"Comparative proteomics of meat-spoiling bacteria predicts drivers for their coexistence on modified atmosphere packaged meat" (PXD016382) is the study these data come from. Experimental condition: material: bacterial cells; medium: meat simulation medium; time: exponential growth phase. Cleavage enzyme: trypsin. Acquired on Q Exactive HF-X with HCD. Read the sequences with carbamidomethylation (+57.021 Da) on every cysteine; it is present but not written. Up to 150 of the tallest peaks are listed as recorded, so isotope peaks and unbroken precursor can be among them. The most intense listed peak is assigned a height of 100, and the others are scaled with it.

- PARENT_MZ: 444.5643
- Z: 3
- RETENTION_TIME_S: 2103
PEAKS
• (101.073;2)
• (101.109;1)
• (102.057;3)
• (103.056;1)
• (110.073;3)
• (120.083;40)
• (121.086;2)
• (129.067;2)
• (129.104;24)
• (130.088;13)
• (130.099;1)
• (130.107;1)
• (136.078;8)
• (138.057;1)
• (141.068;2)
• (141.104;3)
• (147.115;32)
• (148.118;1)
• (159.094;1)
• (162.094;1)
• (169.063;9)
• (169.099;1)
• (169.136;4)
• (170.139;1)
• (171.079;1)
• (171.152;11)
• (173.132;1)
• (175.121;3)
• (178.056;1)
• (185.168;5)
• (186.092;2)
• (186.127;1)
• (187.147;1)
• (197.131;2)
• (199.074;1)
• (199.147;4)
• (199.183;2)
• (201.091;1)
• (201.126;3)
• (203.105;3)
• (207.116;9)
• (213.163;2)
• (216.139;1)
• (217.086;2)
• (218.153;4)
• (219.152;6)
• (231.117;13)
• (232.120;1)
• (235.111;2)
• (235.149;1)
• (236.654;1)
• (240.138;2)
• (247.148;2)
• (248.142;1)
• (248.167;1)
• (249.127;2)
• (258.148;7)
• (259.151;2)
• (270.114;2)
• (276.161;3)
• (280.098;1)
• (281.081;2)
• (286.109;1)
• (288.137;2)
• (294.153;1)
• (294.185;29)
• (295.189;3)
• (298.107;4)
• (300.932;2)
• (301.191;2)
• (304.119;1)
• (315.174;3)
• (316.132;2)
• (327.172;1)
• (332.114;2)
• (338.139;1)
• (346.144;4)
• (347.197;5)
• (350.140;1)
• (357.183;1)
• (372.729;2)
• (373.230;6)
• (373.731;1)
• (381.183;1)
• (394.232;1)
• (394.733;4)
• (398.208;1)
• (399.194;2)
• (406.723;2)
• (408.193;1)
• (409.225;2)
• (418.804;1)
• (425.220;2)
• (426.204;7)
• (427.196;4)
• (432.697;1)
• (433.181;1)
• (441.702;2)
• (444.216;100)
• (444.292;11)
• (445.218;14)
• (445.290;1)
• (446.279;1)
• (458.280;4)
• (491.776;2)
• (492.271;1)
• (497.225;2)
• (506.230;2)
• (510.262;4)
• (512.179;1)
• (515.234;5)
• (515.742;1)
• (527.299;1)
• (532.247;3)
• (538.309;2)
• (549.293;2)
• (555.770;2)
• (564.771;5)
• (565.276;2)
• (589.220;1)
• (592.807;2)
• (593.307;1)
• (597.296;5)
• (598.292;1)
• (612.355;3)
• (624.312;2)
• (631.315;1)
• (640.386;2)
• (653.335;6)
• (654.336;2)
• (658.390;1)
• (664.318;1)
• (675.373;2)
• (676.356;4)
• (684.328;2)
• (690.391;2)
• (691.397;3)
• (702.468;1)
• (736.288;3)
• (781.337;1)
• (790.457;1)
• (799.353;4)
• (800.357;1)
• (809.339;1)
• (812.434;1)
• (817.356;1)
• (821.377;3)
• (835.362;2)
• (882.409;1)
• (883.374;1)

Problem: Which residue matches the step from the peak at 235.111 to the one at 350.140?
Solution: Subtraction gives 115.029, which matches the residue mass of aspartate (D) (115.027).

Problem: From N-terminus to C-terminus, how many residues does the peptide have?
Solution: Length: 12 residues.

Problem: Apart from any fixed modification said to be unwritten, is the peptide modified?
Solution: No modifications to list.

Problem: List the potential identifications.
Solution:
#1 FSDGLHQSLEAK: 99%

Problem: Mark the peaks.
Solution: imm Q at 101.073; imm K at 101.109; imm E at 102.057; imm H at 110.073; imm F at 120.083; imm F M+1 at 121.086; y1-H2O at 129.104; y1-NH3 at 130.088; y1-H2O M+1 at 130.107; y1 at 147.115; y1 M+1 at 148.118; y2-NH3 at 201.126; a2 at 207.116; y2 at 218.153; b2 at 235.111; y3 at 347.197; b3 at 350.140; y7-NH3^2 at 398.208; y7^2 at 406.723; y9^2 at 491.776; y10^2 at 549.293; y11^2 at 592.807; y11^2 M+1 at 593.307; y6 at 675.373; y7 at 812.434

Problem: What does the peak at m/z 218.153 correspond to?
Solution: What appears at m/z 218.153 is y2, namely the last 2 residues (AK), charge 1+.